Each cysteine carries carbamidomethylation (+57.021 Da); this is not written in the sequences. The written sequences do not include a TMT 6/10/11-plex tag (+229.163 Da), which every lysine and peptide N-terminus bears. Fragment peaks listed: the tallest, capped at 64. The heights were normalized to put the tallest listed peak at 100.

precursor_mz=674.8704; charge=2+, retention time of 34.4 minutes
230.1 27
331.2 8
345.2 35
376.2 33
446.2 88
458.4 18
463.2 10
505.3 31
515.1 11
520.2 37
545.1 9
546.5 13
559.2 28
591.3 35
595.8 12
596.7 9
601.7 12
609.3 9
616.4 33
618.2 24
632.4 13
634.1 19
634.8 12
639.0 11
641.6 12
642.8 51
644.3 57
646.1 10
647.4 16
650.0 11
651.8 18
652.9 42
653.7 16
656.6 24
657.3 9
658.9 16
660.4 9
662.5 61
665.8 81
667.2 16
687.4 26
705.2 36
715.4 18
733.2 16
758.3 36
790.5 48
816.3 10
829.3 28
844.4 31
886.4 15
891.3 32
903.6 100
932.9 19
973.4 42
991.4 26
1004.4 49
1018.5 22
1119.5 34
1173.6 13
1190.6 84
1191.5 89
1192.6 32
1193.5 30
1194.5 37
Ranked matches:
* DLGEAEEK - confident, 99%
Modifications: only the fixed ones
Calculated monoisotopic mass: 1347.7288 Da
Mass error: -1.9 ppm
Intensity explained: 30%
Bond coverage: 7 of 7
Observed mass: 1347.726 Da
Peak assignments: 376.2 y1, 505.3 y2, 705.2 y4, 891.3 y6, 446.2 y6^2+, 1004.4 y7, 345.2 b1, 458.4 b2, 515.1 b3, 644.3 b4, 715.4 b5, 844.4 b6, 973.4 b7, 665.8 parent-18^2+

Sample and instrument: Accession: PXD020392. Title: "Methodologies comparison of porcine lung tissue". In terms of species, the sample is from Sus scrofa domesticus. Sample conditions: material: lung tissue; tmt mix: control and hydrogen sulfide inhalation lung samples; fraction: fraction 4. Digested with trypsin. Fragmentation: CID; instrument: Orbitrap Fusion Lumos. The fragment scans are low resolution (about ±0.5 m/z).